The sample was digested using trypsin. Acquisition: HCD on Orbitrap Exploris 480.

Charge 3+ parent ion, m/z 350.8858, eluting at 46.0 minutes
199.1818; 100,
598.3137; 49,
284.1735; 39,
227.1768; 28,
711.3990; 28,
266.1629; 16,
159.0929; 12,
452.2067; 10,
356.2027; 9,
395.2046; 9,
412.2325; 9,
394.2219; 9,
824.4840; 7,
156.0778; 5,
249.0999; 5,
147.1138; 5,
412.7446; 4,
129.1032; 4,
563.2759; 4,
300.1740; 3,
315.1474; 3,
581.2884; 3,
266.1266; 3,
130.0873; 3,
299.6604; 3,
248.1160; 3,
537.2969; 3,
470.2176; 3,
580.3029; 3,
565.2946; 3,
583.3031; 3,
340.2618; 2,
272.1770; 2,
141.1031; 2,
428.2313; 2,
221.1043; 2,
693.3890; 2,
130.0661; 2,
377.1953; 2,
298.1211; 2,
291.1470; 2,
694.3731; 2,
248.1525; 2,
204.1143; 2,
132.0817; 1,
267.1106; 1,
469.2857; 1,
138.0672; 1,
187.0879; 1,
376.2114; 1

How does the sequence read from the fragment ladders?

The neutral mass calculated from the precursor m/z 350.8858 and charge 3+ is 1049.636 Da.

Starting from water plus a proton (19.018), the y series reads from the C-terminus:
y1 147.1138: +128.0960 = K
y2 284.1735: +137.0597 = H
y3 412.2325: +128.0590 = Q
y4 598.3137: +186.0812 = W
y5 711.3990: +113.0853 = L/I
y6 824.4840: +113.0850 = L/I
Gap from the last y ion to MH+: 226.16 = tentatively L/I + L/I

Stepping through the b ions from the N-terminus, beginning from a proton (1.007):
b2 227.1768: +226.1695 = tentatively L/I + L/I
b3 340.2618: +113.0850 = L/I

Result: [226.1695 Da]LLWQHK, incomplete where a mass is shown. Read L as L or I.

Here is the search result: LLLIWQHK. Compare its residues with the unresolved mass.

The gap of 226.1695 is LL, calculated 226.168.
Peptide mass: 1049.639 Da (calculated).

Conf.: almost certain, 99%
Fragment assignments:
* 147.1138 = y1
* 284.1735 = y2
* 412.2325 = y3
* 598.3137 = y4
* 299.6604 = y4²⁺
* 711.3990 = y5
* 356.2027 = y5²⁺
* 824.4840 = y6
* 412.7446 = y6²⁺
* 469.2857 = y7²⁺
* 227.1768 = b2
* 340.2618 = b3
* 129.1032 = y1-H2O
* 130.0873 = y1-NH3
* 266.1629 = y2-H2O
* 394.2219 = y3-H2O
* 395.2046 = y3-NH3
* 580.3029 = y4-H2O
* 581.2884 = y4-NH3
* 291.1470 = y4-NH3²⁺
* 694.3731 = y5-NH3
* 199.1818 = a2
* 266.1266 = QH internal
* 272.1770 = IW-CO internal
* 300.1740 = IW internal
* 315.1474 = WQ internal
* 428.2313 = IWQ internal
* 452.2067 = WQH internal
* 565.2946 = IWQH internal
* 159.0929 = immonium W